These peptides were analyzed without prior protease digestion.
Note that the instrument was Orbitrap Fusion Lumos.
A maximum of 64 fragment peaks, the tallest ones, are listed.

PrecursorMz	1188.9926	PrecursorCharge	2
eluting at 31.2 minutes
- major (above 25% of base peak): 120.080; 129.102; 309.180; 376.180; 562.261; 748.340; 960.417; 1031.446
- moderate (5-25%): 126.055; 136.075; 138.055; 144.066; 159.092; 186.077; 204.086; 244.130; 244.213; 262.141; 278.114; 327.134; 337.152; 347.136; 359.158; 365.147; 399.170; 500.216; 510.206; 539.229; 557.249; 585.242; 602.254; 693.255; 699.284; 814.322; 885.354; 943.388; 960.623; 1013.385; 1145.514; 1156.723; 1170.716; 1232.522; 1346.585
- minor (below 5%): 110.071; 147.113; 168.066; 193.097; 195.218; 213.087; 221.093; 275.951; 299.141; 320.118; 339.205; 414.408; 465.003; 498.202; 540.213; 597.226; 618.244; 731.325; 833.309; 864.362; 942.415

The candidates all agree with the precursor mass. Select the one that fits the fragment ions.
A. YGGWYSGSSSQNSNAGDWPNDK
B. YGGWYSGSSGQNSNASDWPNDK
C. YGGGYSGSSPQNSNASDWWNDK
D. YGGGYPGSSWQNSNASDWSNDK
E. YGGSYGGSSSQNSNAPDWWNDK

Result: E, YGGSYGGSSSQNSNAPDWWNDK. b and y ions with a match: 5 for A, 5 for B, 9 for C, 6 for D and 14 for E.

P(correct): 99%
Peaks accounted for:
- y_1-H2O, 129.102
- Imm-Y, 136.075
- y_1, 147.113
- Imm-W, 159.092
- a_2, 193.097
- internal PD, 213.087
- b_2, 221.093
- y_2-H2O, 244.130
- y_2, 262.141
- b_3, 278.114
- a_4, 337.152
- b_4-H2O, 347.136
- y_3-NH3, 359.158
- b_4, 365.147
- y_3, 376.180
- internal PDW, 399.170
- b_5-H2O, 510.206
- y_4, 562.261
- b_6, 585.242
- internal PDWWN, 699.284
- y_5-NH3, 731.325
- y_5, 748.340
- b_10-H2O, 885.354
- y_7-H2O, 942.415
- y_7-NH3, 943.388
- y_7, 960.417
- b_11-H2O, 1013.385
- y_8, 1031.446
- y_9, 1145.514
- y_10, 1232.522
- y_11, 1346.585